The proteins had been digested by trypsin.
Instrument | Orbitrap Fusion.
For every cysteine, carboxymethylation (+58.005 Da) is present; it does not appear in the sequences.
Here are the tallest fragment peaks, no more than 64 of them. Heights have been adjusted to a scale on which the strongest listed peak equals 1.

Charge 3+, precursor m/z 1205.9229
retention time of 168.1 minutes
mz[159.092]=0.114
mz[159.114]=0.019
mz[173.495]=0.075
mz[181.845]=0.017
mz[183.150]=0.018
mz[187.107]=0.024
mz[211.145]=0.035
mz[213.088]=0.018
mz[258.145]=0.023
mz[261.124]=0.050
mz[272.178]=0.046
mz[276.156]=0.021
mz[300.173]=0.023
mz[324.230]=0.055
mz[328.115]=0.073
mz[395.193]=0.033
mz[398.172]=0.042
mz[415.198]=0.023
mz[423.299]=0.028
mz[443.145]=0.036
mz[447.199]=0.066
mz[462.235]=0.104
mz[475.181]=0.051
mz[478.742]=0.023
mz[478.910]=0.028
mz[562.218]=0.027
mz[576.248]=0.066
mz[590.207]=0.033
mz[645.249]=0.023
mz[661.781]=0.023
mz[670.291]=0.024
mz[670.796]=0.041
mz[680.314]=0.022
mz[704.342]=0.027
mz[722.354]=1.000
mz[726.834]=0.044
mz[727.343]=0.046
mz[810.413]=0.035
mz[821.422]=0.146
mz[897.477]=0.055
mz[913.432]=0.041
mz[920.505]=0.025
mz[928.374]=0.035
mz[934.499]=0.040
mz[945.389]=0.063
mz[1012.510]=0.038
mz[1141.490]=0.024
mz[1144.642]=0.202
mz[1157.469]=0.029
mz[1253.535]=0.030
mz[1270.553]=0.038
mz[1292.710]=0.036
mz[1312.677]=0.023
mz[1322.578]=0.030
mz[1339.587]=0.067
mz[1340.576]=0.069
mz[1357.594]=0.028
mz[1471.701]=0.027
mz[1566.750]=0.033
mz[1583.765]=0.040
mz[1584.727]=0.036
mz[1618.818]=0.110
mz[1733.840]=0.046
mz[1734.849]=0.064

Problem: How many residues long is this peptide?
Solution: Its length is 31 residues.

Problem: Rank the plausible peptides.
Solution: SVAQDNTDNPDLSIIWIDPDDFPLLVPYWEK (confidence 0.99)

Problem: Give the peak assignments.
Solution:
imm W	159.092
a2	159.114
int(PL-CO)	183.150
b2	187.107
int(PL)	211.145
int(PD)	213.088
b3	258.145
int(PY)	261.124
int(IW-CO)	272.178
y2	276.156
int(IW)	300.173
int(PLL)	324.230
int(DPD)	328.115
int(WID)	415.198
int(PLLV)	423.299
y3	462.235
int(PDDF)	475.181
int(PYWE)	576.248
y5-H2O	704.342
y5	722.354
y6	821.422
b9-NH3	928.374
y7	934.499
b9	945.389
y9	1144.642
b11	1157.469
b12-NH3	1253.535
b12	1270.553
b13-H2O	1339.587
b13-NH3	1340.576
b13	1357.594
b15-NH3	1566.750
b15	1583.765
y13	1618.818
y14	1733.840
y14 M+1	1734.849

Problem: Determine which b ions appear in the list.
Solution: b2, b3, b9, b11, b12, b13 and b15.